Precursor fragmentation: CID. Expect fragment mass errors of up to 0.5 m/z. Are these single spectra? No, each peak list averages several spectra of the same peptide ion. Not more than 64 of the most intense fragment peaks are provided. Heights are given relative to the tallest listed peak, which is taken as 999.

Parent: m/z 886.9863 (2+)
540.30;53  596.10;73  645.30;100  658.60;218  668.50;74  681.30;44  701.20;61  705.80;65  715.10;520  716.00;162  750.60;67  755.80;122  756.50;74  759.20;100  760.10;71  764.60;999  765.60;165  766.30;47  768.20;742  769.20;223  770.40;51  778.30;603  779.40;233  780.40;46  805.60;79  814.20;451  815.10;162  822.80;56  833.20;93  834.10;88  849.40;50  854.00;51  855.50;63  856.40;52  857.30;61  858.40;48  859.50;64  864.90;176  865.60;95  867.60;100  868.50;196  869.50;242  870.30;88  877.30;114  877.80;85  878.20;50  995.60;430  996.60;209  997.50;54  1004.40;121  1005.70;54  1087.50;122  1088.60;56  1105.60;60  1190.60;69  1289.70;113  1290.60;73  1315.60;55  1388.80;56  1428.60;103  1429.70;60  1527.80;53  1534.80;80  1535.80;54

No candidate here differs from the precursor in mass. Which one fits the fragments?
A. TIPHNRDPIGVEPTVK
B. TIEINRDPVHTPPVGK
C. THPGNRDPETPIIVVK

Answer: C (THPGNRDPETPIIVVK).

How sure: very strong, 99%
Peak annotations: b14^2+ (764.60), y14^2+ (768.20), b7 (778.30), b13^2+ (715.10), b15^2+ (814.20), y9 (995.60), b7 isotope (779.40), y9 isotope (996.60), b10-H2O (1087.50), b9 (1004.40), b13 (1428.60), b6-H2O (645.30), precursor-H2O^2+ (877.80), y14 (1534.80), y6 (668.50), b8-H2O (857.30), b10 (1105.60), b13 isotope (1429.70), b10-H2O isotope (1088.60), b12 (1315.60), y14 isotope (1535.80), b14 (1527.80)